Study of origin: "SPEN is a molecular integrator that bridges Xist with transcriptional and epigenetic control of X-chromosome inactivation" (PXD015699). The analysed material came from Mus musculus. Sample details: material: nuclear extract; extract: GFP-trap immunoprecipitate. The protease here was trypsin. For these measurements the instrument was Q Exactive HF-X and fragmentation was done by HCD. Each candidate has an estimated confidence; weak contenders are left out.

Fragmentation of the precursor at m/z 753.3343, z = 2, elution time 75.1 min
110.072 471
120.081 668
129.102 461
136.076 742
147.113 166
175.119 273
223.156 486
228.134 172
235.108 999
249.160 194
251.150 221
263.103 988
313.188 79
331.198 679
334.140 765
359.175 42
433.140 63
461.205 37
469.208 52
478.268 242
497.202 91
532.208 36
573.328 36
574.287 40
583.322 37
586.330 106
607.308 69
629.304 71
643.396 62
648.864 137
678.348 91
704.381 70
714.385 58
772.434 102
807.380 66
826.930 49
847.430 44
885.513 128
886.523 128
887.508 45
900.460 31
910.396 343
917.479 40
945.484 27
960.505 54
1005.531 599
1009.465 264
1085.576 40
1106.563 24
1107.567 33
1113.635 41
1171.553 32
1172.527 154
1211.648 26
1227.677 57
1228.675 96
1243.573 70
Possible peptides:
1) DFAYVCEAEFPSK, 0.99
PTMs: none
Elemental formula: C69H96N14O22S
Monoisotopic mass: 1504.6544 Da
Error: -0.3 ppm
Cleavages seen: 10 of 12
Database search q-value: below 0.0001
Species: Mus musculus
Order taken from the database: D1-F2, P11-S12
Marked peaks: a2 at 235.108; b2 at 263.103; b3 at 334.140; imm Y at 136.076; y3 at 331.198; imm F at 120.081; y1-H2O at 129.102; y8 at 910.396; y9 at 1009.465; y4 at 478.268; y1 at 147.113; y10 at 1172.527; y6 at 678.348; b4 at 497.202; y3-H2O at 313.188; y11 at 1243.573; y5 at 607.308; y7 at 807.380; internal-CEAE at 433.140; a4 at 469.208; internal-EFPS at 461.205